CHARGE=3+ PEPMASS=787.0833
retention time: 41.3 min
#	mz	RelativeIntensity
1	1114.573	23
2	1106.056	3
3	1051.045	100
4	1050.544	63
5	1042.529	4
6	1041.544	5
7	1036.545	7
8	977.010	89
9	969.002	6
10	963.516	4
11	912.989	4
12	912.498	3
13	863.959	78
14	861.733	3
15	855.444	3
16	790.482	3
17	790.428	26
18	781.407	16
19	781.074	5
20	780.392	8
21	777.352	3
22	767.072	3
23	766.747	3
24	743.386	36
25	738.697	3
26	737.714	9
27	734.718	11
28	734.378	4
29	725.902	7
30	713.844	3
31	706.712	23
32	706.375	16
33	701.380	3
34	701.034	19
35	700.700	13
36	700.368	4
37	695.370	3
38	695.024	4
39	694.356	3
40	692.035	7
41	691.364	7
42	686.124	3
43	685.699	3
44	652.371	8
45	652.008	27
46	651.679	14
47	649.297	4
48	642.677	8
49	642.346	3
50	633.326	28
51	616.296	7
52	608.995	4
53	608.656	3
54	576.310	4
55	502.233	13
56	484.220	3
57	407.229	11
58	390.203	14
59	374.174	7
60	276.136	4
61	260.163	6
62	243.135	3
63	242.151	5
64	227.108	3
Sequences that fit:
* GVYKKLTGKDVNFEFPEFQL (probable, 90%)
Formula: C112H167N25O31
Matched intensity: 64%
Backbone bonds with an ion: 8 of 19
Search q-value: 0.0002
From protein: Small ribosomal subunit protein eS7 (Rps7, P62082)
Location: 175-194
Neutral mass: 2358.228 Da
Residues whose order the peaks leave open: G1-T7, G8-N12, P16-E17
Ions assigned: 242.15 -> y2-H2O, 243.14 -> y2-NH3, 260.16 -> y2, 276.14 -> int FQ, 390.20 -> y3-NH3, 407.23 -> y3, 502.23 -> int PEFQ, 616.30 -> y5-NH3, 633.33 -> y5, 652.37 -> b12^2, 725.90 -> b13^2, 780.39 -> y6, 781.07 -> p-H2O^3, 781.41 -> p-NH3^3, 790.43 -> b14^2, 790.48 -> b7, 855.44 -> b15-NH3^2, 863.96 -> b15^2, 977.01 -> b17^2, 1041.54 -> b18-H2O^2, 1050.54 -> b18^2, 1051.05 -> b18^2 M+1, 1106.06 -> b19-NH3^2, 1114.57 -> b19^2

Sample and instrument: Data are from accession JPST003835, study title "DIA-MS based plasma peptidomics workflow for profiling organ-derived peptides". This sample is of Mus musculus origin. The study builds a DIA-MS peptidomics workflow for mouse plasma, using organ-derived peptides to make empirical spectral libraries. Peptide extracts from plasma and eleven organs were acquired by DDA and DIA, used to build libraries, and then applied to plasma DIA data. Recorded for this sample: material: liver; extract: endogenous peptide extract. Which protease was used? None; the peptides were measured undigested. Spectra from timsTOF HT.